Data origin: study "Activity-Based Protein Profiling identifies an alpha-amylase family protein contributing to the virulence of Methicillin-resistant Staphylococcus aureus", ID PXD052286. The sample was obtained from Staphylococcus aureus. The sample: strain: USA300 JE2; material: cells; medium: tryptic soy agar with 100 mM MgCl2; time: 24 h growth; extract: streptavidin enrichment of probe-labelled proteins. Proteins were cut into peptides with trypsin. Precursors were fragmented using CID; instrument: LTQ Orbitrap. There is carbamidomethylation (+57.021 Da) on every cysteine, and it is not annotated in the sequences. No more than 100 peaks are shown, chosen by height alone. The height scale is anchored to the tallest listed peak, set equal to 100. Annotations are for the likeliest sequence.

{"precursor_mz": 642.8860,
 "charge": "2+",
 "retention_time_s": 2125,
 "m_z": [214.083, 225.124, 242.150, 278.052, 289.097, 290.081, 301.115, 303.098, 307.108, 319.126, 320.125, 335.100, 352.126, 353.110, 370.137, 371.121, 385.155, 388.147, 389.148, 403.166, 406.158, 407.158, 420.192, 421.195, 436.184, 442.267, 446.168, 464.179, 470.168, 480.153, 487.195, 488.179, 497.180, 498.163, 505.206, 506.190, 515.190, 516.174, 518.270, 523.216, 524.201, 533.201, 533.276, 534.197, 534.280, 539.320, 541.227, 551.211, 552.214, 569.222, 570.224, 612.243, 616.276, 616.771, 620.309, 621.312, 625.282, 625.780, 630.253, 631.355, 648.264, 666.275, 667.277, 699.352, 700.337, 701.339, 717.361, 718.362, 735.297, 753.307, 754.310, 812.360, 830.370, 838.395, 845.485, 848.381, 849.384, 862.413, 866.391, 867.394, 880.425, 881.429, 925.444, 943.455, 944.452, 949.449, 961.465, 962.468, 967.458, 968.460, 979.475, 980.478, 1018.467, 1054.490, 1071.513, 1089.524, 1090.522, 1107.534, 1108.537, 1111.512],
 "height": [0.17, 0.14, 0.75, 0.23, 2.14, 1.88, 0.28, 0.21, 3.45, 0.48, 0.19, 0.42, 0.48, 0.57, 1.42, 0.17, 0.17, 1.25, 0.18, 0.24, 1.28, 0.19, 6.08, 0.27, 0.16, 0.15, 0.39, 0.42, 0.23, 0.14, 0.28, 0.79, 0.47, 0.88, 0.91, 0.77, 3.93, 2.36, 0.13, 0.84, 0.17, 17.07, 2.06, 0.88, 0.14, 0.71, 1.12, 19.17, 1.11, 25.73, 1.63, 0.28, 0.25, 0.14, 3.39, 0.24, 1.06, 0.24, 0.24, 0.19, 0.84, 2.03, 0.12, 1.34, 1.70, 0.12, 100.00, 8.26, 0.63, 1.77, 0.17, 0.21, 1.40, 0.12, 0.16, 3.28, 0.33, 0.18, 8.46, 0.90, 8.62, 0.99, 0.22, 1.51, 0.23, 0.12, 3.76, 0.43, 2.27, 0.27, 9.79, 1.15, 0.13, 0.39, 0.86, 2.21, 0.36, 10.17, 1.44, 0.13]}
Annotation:
242.150 → b3+
518.270 → y5+
631.355 → y6+
845.485 → y8+
Peptide matches:
1. AVAVVTLITNGAR [60%]